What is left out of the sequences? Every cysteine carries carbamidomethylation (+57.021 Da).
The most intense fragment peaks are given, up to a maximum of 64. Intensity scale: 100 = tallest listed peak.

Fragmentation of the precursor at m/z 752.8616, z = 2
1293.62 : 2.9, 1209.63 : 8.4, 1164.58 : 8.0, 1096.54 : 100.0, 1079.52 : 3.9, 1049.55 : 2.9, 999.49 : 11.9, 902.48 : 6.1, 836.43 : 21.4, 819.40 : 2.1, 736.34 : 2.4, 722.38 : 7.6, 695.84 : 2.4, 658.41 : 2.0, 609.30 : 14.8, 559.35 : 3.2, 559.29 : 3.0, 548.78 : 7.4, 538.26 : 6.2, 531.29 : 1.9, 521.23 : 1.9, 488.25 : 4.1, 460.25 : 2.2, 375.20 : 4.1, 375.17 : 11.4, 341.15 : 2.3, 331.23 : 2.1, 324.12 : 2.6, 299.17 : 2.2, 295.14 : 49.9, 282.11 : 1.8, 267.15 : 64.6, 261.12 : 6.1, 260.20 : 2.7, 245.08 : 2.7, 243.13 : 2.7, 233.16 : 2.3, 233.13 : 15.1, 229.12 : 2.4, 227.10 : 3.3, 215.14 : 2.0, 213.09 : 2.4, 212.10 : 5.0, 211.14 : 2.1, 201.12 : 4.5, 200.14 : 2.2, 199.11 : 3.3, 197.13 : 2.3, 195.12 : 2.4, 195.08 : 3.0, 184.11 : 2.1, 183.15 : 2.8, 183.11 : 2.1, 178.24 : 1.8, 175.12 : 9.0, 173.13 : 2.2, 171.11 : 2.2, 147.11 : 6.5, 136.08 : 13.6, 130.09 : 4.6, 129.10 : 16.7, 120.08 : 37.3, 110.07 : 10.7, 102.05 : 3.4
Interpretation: NPEN[+0.9840]FDEVVEALK (secure)
Mods: deamidation on N4
Calculated monoisotopic mass: 1503.7093 Da
Precursor error: -0.4 ppm
Neutral mass: 1503.709 Da
Order not shown by the fragments: D6-E7, V9-E10
What each peak is: {"Imm-E": 102.05, "Imm-F": 120.08, "y1-H2O": 129.10, "y1-NH3": 130.09, "y1": 147.11, "a2": 184.11, "b2-NH3": 195.08, "b2": 212.10, "y2": 260.20, "b3-NH3": 324.12, "y3": 331.23, "b3": 341.15, "y5": 559.35, "y6": 658.41, "y12^2": 695.84, "y8": 902.48, "y9": 1049.55, "y10": 1164.58, "y11": 1293.62}

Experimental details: The biological material was derived from Prevotella intermedia ATCC 25611 = DSM 20706. Sample details: strain: ATCC 25611; medium: brain-heart infusion and tryptic soy broth with hemin, vitamin K and cysteine; time: 24 h growth. The sample was digested using trypsin. Spectra from Orbitrap Fusion Lumos.